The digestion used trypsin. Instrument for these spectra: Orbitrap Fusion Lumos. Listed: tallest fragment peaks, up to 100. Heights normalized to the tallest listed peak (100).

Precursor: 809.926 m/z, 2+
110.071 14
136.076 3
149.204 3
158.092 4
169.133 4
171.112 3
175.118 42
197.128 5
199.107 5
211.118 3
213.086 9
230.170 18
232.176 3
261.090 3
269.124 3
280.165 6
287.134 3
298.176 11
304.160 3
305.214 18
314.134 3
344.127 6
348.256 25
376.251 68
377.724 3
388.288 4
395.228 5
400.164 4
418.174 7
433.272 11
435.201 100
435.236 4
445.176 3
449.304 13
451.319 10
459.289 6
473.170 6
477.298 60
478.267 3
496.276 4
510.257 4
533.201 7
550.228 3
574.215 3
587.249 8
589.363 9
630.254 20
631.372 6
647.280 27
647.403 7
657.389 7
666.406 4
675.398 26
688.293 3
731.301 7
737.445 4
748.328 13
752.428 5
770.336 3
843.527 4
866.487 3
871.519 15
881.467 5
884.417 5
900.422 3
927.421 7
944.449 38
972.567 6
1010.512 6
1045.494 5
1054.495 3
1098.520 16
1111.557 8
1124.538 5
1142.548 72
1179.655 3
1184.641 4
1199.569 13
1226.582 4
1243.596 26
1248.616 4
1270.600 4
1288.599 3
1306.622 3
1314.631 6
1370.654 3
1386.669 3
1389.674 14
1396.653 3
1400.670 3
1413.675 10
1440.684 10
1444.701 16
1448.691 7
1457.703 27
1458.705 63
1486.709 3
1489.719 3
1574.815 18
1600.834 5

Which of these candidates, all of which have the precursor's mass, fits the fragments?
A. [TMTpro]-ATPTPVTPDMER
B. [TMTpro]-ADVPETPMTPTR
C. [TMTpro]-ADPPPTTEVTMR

Pick A, [TMTpro]-ATPTPVTPDMER. b and y ions with a match: 16 for A, 3 for B and 3 for C.

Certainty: firm, 99%
Peak assignments: 175.12 y1, 304.16 y2, 435.20 y3, 550.23 y4, 647.28 y5, 748.33 y6, 944.45 y8, 1045.49 y9, 1142.55 y10, 1243.60 y11, 376.25 b1, 477.30 b2, 675.40 b4, 871.52 b6, 972.57 b7, 1184.64 b9, 158.09 y1-NH3, 287.13 y2-NH3, 418.17 y3-NH3, 533.20 y4-NH3, 630.25 y5-NH3, 731.30 y6-NH3, 927.42 y8-NH3, 1124.54 y10-H2O, 459.29 b2-H2O, 657.39 b4-H2O, 348.26 a1, 449.30 a2, 647.40 a4, 843.53 a6, 169.13 internal-PV-CO, 171.11 internal-TP-CO, 197.13 internal-PV, 199.11 internal-TP, 213.09 internal-PD, 261.09 internal-ME, 280.17 internal-TPV-H2O, 298.18 internal-TPV, 314.13 internal-TPD, 344.13 internal-PDM, 395.23 internal-PTPV, 445.18 internal-TPDM, 473.17 internal-PDME, 496.28 internal-PTPVT, 510.26 internal-PVTPD, 305.21 whole tag